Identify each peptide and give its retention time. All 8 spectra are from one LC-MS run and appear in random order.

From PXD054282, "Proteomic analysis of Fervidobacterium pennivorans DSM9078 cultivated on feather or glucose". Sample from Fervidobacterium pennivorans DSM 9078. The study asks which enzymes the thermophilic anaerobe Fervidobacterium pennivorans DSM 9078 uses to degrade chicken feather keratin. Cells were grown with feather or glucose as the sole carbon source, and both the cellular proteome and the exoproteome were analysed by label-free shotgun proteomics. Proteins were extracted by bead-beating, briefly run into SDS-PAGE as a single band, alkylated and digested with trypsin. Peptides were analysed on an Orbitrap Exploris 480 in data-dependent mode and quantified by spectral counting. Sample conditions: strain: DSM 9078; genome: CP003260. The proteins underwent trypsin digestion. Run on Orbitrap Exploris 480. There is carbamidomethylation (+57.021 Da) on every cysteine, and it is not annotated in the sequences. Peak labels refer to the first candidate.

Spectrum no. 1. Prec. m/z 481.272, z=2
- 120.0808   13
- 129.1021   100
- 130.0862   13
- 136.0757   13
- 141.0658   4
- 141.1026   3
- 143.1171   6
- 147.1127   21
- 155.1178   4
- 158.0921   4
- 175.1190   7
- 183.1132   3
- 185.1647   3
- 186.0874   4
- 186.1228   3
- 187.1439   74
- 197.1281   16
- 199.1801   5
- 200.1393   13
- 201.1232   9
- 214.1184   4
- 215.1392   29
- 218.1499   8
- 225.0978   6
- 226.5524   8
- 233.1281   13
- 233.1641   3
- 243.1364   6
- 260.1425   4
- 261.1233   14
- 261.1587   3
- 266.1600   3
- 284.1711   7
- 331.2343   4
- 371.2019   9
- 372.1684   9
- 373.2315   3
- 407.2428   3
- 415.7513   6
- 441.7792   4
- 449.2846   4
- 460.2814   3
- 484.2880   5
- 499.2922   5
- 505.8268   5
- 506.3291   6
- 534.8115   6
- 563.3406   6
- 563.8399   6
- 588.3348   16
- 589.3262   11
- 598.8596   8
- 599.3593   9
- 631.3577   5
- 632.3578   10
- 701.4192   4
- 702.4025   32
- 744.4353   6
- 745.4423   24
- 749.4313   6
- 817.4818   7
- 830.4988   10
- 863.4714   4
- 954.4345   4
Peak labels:
147.11 y1 +K
218.15 y2 +A
331.23 y3 +I
460.28 y4 +E
702.40 y6 +LE
830.50 y7 +K
415.75 y7^2
260.14 b2 +MK
129.10 y1-H2O
130.09 y1-NH3
200.14 y2-H2O
201.12 y2-NH3
407.24 y7-NH3^2
Putative IDs:
1. MKLEEIAK - 0.99
Eluted at 41.0 min

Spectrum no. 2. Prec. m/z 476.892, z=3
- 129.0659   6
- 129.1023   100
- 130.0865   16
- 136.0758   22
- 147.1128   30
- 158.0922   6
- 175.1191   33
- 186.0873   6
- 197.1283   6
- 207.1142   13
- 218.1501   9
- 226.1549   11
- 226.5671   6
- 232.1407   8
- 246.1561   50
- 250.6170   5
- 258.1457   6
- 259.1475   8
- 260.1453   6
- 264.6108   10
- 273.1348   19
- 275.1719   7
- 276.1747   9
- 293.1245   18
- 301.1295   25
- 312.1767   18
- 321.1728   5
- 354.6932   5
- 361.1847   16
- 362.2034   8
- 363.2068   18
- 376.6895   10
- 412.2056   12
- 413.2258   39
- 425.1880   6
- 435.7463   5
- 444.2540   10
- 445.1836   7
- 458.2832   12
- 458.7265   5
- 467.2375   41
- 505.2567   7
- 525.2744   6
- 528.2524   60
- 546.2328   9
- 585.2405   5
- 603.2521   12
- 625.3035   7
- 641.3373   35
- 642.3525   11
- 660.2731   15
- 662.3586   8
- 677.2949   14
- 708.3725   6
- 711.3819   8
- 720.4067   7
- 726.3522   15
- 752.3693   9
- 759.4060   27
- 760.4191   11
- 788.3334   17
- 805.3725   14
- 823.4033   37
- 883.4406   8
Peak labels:
175.12 y1 +R
312.18 y2 +H
413.23 y3 +T
207.11 y3^2
528.25 y4 +D
641.34 y5 +L
321.17 y5^2
883.44 y8 +GGQ
301.13 b2 +HY
445.18 b4 +SG
546.23 b5 +T
603.25 b6 +G
660.27 b7 +G
788.33 b8 +Q
158.09 y1-NH3
752.37 y6-NH3
376.69 y6-NH3^2
264.61 b5-H2O^2
585.24 b6-H2O
293.12 b6-H2O^2
273.13 a2
136.08 immonium Y
Putative IDs:
1. HYSGTGGQLDTHR - 0.99
Eluted at 14.8 min

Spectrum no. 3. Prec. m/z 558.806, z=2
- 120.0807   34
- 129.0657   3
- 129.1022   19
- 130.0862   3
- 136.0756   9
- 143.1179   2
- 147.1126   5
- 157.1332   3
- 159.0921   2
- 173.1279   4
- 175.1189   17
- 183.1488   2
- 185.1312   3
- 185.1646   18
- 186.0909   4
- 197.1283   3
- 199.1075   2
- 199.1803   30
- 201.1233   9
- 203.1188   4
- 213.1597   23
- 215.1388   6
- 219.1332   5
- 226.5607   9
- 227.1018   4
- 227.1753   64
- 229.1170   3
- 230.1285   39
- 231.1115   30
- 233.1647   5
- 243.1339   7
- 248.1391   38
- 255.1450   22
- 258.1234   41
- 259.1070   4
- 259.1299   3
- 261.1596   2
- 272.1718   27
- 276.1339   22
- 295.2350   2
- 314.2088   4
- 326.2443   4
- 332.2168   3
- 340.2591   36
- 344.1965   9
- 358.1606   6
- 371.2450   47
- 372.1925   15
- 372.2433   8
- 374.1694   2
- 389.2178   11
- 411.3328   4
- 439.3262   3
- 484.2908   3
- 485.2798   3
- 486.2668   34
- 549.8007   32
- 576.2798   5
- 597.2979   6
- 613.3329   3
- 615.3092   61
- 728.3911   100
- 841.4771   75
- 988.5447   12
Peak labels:
175.12 y1 +R
272.17 y2 +P
486.27 y4 +DV
615.31 y5 +E
728.39 y6 +L
841.48 y7 +I
988.54 y8 +F
276.13 b2 +QF
389.22 b3 +I
255.15 y2-NH3
597.30 y5-H2O
258.12 b2-H2O
259.11 b2-NH3
372.19 b3-NH3
484.29 b4-H2O
485.28 b4-NH3
613.33 b5-H2O
248.14 a2
549.80 prec-H2O^2
197.13 internal VP
199.18 internal IL-CO
215.14 internal LE-CO
227.18 internal IL
233.16 internal FI-CO
243.13 internal LE
261.16 internal FI
358.16 internal LED
120.08 immonium F
Putative IDs:
1. QFILEDVPR - 0.99
Eluted at 67.6 min

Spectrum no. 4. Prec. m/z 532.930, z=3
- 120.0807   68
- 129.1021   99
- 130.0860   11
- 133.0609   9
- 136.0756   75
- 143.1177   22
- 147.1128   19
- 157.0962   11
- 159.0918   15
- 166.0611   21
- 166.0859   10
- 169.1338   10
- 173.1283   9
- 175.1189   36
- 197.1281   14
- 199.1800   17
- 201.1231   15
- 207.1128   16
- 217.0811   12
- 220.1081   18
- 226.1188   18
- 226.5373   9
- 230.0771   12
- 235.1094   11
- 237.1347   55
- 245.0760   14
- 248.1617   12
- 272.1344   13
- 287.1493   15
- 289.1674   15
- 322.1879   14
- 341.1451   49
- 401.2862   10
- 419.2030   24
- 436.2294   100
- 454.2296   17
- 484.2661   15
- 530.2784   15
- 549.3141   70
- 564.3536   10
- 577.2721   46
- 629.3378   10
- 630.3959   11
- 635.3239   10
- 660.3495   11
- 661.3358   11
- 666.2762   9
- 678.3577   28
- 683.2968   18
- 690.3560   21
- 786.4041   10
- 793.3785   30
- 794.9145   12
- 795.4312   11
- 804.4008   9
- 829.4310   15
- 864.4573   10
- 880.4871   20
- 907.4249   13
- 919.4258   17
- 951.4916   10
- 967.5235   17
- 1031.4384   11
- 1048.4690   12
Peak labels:
133.06 y1 +N
436.23 y3 +FR
549.31 y4 +I
678.36 y5 +E
793.38 y6 +D
907.42 y7 +N
237.13 b2 +VH
577.27 b5 +PQD
690.36 b6 +L
804.40 b7 +N
919.43 b8 +D
1048.47 b9 +E
272.13 y2-NH3
419.20 y3-NH3
660.35 y5-H2O
661.34 y5-NH3
1031.44 b9-NH3
217.08 internal DE-CO
226.12 internal PQ
230.08 internal ND
245.08 internal DE
341.15 internal PQD
454.23 internal PQDL
683.30 internal PQDLND
120.08 immonium F
Putative IDs:
1. VHPQDLNDEIFRN - 0.99
Eluted at 50.7 min

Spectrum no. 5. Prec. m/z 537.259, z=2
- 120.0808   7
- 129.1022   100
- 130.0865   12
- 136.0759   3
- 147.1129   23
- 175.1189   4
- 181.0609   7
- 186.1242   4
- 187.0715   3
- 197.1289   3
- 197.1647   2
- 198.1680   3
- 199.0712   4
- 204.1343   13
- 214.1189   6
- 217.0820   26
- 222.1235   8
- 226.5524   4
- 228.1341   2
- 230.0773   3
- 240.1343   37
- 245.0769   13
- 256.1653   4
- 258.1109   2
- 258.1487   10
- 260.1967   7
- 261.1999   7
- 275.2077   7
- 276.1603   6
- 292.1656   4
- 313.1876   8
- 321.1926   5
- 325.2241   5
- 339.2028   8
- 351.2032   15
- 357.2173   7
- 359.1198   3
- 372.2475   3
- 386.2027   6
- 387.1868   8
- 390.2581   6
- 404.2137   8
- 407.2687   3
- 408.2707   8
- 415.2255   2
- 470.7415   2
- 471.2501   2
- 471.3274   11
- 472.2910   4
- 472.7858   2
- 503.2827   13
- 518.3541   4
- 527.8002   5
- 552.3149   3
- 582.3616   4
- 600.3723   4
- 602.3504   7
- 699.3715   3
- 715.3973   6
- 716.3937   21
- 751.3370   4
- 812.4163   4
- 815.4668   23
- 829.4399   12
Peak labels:
147.11 y1 +K
275.21 y2 +K
471.33 y4 +PV
600.37 y5 +E
715.40 y6 +D
829.44 y7 +N
415.23 y7^2
245.08 b2 +DE
359.12 b3 +N
129.10 y1-H2O
130.09 y1-NH3
582.36 y5-H2O
812.42 y7-NH3
470.74 y8-H2O^2
217.08 a2
325.22 internal PVK
Putative IDs:
1. DENDEPVKK - 0.99
Eluted at 15.9 min

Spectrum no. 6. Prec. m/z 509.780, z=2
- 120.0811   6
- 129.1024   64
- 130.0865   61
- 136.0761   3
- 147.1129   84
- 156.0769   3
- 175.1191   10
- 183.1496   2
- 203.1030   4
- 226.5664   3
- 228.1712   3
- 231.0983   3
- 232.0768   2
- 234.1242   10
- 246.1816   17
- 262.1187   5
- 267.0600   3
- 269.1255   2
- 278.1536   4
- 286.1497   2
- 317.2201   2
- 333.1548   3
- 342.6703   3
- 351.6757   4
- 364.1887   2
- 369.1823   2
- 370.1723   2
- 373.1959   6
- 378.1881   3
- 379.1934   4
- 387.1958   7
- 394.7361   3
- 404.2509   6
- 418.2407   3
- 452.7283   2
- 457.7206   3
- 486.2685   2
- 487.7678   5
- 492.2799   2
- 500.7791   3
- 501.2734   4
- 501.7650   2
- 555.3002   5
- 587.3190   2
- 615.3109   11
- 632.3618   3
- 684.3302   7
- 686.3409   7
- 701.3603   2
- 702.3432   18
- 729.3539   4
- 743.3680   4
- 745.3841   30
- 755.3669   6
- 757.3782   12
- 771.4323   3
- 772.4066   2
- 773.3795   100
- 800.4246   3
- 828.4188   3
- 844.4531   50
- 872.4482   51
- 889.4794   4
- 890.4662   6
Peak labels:
147.11 y1 +K
246.18 y2 +V
317.22 y3 +A
404.25 y4 +S
632.36 y6 +VE
394.74 y7^2 +R
231.10 b2 +TE
387.20 b3 +R
486.27 b4 +V
615.31 b5 +E
702.34 b6 +S
351.68 b6^2
773.38 b7 +A
872.45 b8 +V
129.10 y1-H2O
130.09 y1-NH3
228.17 y2-H2O
771.43 y7-NH3
370.17 b3-NH3
684.33 b6-H2O
342.67 b6-H2O^2
755.37 b7-H2O
378.19 b7-H2O^2
203.10 a2
587.32 a5
745.38 a7
844.45 a8
500.78 prec-H2O^2
286.15 internal ER
Putative IDs:
1. TERVESAVK - 0.99
Eluted at 14.6 min

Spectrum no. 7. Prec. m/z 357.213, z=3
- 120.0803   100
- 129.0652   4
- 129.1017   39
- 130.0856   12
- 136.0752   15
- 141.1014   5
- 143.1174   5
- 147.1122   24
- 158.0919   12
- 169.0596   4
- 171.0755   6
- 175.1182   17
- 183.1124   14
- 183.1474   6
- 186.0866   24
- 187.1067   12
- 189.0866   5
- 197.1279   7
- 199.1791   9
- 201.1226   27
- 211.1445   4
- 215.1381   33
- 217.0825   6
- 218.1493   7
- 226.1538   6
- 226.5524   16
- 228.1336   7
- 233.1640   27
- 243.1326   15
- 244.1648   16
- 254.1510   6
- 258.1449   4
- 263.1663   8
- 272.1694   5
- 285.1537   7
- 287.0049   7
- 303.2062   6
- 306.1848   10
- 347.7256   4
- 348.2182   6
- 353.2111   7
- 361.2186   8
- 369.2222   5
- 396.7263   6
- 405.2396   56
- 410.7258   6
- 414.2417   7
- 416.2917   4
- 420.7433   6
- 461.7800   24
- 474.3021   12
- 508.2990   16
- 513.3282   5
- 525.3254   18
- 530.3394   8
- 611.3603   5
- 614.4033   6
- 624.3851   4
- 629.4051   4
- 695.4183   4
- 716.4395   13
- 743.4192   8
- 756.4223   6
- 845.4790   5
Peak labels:
175.12 y1 +R
272.17 y2 +P
525.33 y4 +PR
263.17 y4^2
624.39 y5 +V
695.42 y6 +A
348.22 y6^2
405.24 y7^2 +N
461.78 y8^2 +I
158.09 y1-NH3
508.30 y4-NH3
396.73 y7-NH3^2
233.16 a2
285.15 internal NAV
120.08 immonium F
Putative IDs:
1. FINAVPRPR - 0.99
Eluted at 30.6 min

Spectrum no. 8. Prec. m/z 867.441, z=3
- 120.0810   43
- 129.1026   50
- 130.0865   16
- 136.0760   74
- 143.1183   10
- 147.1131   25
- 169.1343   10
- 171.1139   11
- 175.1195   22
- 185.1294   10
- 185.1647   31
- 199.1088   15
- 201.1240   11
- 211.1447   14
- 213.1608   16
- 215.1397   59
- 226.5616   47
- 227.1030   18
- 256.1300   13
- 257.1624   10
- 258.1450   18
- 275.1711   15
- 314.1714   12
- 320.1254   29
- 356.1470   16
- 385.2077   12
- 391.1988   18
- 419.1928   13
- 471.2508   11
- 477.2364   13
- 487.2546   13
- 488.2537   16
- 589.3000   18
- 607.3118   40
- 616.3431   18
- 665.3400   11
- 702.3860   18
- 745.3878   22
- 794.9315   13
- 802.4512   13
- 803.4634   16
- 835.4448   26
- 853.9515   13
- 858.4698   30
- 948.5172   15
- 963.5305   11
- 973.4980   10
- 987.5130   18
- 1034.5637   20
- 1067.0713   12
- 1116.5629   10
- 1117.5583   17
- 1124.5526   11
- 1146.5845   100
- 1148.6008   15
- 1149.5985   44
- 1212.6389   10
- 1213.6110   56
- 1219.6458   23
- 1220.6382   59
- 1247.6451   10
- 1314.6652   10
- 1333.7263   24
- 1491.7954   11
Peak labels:
147.11 y1 +K
275.17 y2 +Q
616.34 y5 +NNI
745.39 y6 +Q[Deamidated]
987.51 y8 +EL
1116.56 y9 +E
1213.61 y10 +P
607.31 y10^2
1314.67 y11 +T
320.13 b3 +FGD
419.19 b4 +V
589.30 b6 +IG
702.39 b7 +I
858.47 b9 +VG
129.10 y1-H2O
130.09 y1-NH3
257.16 y2-H2O
258.15 y2-NH3
391.20 a4
356.15 internal PEE
385.21 internal GDVI
120.08 immonium F
Putative IDs:
1. FGDVIGIVGIEGETPEELQ[Deamidated]NNIQK - 0.95
Eluted at 96.9 min